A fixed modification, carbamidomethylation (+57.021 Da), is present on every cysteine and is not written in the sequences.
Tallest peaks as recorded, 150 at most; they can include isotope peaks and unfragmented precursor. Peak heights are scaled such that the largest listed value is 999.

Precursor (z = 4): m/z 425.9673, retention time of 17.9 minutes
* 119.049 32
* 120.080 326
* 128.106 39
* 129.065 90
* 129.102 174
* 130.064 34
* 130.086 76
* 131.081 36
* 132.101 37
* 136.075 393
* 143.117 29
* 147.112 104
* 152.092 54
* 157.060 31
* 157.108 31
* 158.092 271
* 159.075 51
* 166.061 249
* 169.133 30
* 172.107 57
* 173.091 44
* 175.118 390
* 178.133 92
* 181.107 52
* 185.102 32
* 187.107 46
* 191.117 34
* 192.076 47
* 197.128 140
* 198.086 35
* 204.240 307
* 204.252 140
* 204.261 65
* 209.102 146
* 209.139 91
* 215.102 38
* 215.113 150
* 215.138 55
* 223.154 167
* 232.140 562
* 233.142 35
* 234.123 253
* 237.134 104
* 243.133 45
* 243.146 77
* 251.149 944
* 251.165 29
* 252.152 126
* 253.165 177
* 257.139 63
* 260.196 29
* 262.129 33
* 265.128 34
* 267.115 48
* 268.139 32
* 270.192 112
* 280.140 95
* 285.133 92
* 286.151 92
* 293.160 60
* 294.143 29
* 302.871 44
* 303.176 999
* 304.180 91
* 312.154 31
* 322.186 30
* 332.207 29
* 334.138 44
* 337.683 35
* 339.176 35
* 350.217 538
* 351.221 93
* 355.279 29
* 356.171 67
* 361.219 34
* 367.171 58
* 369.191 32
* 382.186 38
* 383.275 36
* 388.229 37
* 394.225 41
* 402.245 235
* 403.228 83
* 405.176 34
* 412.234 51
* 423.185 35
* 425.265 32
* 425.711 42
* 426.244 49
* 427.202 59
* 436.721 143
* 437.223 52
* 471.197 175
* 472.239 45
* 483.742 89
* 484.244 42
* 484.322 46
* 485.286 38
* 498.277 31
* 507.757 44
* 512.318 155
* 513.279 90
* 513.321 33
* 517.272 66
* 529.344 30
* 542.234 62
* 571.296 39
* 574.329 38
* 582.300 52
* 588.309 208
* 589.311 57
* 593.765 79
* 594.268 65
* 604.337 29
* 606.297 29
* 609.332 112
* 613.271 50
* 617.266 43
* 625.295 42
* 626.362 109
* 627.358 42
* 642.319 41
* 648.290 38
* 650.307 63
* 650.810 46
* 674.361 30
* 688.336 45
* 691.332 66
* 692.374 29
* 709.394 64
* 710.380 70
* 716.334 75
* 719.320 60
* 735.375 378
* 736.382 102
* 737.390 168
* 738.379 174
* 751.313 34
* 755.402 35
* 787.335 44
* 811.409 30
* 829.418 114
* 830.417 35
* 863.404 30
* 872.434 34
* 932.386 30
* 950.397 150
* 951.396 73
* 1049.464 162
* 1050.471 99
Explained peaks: y1 +R (175.118), y2 +G (232.140), y3 +A (303.176), y3^2 (152.092), y4 +V (402.245), y5 +D (517.272), y6 +A (588.309), y7 +F (735.375), y8 +H (872.434), y8^2 (436.721), y9^2 +A (472.239), y10^2 +A (507.757), b2 +LH (251.149), b3 +V (350.217), b4 +Y (513.279), b8 (829.418), b9^2 +H (483.742), b12^2 +FAD (650.307), y1-H2O (157.108), y1-NH3 (158.092), y2-NH3 (215.113), y3-NH3 (286.151), b3-H2O (332.207), b5-H2O (582.300), b8-H2O (811.409), a2 (223.154), a4 (485.286), int. AG (129.065), int. SA-CO (131.081), int. SA (159.075), int. AH-CO (181.107), int. DV-CO (187.107), int. AH (209.102), int. HV-CO (209.139), int. DV (215.102), int. HV (237.134), int. HF-CO (257.139), int. AAH (280.140), int. HF (285.133), int. FAD (334.138), int. AHF (356.171), int. SAAH (367.171), int. HFAD (471.197), Imm-F (120.080), Imm-Y (136.075), y2 isotope (233.142), b2 isotope (252.152), y3 isotope (304.180), b3 isotope (351.221), y8^2 isotope (437.223), b9^2 isotope (484.244), y6 isotope (589.311), b12^2 isotope (650.810), y7 isotope (736.382), b8 isotope (830.417)
Peptide call: LHVYSSAAHFADVAGR [near certain]
Chemical formula: C76H113N23O22
Theoretical neutral mass: 1699.8431 Da
Explained intensity: 58%
Protein match: Ryanodine receptor 2 (Ryr2, E9Q401)
Organism: Mus musculus

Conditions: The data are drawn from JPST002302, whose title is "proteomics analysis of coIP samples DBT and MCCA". Species sampled: Mus musculus. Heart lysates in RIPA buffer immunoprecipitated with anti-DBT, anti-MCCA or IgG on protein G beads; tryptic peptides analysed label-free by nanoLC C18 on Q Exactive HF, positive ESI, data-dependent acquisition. Sample conditions: genotype: wild type; treatment: anti-MCCA antibody pull-down. The proteins underwent trypsin digestion. Fragmentation by HCD.